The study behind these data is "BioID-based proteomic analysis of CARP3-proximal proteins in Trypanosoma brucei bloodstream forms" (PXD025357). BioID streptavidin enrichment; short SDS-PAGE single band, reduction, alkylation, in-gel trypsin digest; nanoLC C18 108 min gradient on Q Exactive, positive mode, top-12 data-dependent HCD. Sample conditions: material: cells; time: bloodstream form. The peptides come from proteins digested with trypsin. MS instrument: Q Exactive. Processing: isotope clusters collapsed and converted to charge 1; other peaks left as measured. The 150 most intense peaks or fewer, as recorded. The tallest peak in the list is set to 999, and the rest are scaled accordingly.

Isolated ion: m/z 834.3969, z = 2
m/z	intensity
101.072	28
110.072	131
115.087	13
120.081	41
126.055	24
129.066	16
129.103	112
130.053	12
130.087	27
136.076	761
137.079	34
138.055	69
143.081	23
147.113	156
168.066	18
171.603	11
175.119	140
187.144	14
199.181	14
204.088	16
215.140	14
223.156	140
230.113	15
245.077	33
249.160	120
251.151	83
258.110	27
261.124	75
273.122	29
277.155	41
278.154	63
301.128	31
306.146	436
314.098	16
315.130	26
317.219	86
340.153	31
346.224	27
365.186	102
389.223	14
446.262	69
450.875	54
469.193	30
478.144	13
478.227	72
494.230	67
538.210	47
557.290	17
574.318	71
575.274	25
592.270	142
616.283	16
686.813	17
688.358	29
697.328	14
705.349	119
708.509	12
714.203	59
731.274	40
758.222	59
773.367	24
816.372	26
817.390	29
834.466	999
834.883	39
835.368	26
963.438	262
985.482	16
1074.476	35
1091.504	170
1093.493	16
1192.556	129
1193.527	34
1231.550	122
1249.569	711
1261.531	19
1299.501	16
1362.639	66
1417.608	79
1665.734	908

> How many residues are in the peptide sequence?
The peptide is 15 residues long.

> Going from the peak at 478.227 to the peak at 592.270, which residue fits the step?
The step is 114.043; asparagine (N) has residue mass 114.043 and matches it.

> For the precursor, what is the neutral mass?
First m/z − 1.00728, then × 2: 1666.779 Da.

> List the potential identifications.
AAYLGTQEEINSSER (confidence 99%)

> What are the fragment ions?
immonium Q (101.07), a2 (115.09), immonium Y (136.08), immonium Y 13C (137.08), b2 (143.08), y1 (175.12), internal-TQ (230.11), internal-YL-CO (249.16), internal-QE (258.11), internal-YL (277.16), a3 (278.15), b3 (306.15), y4 (478.23), y5 (592.27), y11-H2O^2+ (616.28), b7 (705.35), b8-H2O (816.37), b8-NH3 (817.39), b9 (963.44), y9-NH3 (1074.48), y9 (1091.50), y10 (1192.56), y11-H2O (1231.55), y11 (1249.57), y12 (1362.64)

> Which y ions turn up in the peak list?
y1, y4, y5, y9, y10, y11 and y12.

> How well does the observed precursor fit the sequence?
That is an error of -0.4 ppm, since the calculated m/z is 834.3972.